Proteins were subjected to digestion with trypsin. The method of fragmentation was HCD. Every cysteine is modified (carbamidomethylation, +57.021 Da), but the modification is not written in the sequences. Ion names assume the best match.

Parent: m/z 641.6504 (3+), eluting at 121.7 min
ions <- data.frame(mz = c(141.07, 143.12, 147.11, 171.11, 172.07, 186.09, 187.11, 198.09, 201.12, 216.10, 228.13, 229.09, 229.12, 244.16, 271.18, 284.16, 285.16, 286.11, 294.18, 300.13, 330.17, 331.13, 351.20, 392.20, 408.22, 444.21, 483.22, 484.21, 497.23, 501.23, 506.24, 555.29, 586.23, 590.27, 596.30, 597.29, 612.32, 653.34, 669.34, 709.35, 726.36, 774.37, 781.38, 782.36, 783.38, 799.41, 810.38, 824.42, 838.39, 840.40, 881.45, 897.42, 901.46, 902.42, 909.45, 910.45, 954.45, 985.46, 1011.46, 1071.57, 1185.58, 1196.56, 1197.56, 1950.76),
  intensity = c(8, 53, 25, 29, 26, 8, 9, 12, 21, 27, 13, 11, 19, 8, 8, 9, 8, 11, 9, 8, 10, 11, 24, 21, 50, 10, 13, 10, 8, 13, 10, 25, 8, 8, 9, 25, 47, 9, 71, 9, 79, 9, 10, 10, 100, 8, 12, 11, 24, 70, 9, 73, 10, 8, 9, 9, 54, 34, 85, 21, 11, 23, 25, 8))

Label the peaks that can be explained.
y1 +K 147.11, y2 +F 294.18, y3 +G 351.20, y4 +G 408.22, y5 +F 555.29, y6 +G 612.32, y7 +G 669.34, y8 +G 726.36, y9 +G 783.38, y9^2 392.20, y10 +G 840.40, y11 +G 897.42, y12 +G 954.45, y13 +G 1011.46, y13^2 506.24, y16 +GGA 1196.56, b2 +GL 171.11, b3 +N 285.16, b5 +TD 501.23, y16-NH3^2 590.27, b5-H2O 483.22, b5-NH3 484.21, b6-H2O 596.30, b6-NH3 597.29, b9-NH3 824.42, a2 143.12, int(GGG) 172.07, int(GGA) 186.09, int(NT-H2O) 198.09, int(DI-CO) 201.12, int(NT) 216.10, int(LN) 228.13, int(GGGG) 229.09, int(DI) 229.12, int(TDI) 330.17, int(NTD) 331.13, int(LNTD) 444.21, y16+i 1197.56

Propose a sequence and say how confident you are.
GLNTDILGGAGGGGGGGGFGGFK (prob. 99%)

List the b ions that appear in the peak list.
b2, b3 and b5.

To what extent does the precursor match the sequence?
Theoretical m/z = 641.6500, thus error = +0.6 ppm.

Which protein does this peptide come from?
Uncharacterized protein (Bd0149, Q6MRD8, Bdellovibrio bacteriovorus), residues 407 to 429.

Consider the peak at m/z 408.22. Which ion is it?
Ion: y4. m/z: 408.22. Corresponds to the last 4 residues (GGFK), charge 1+.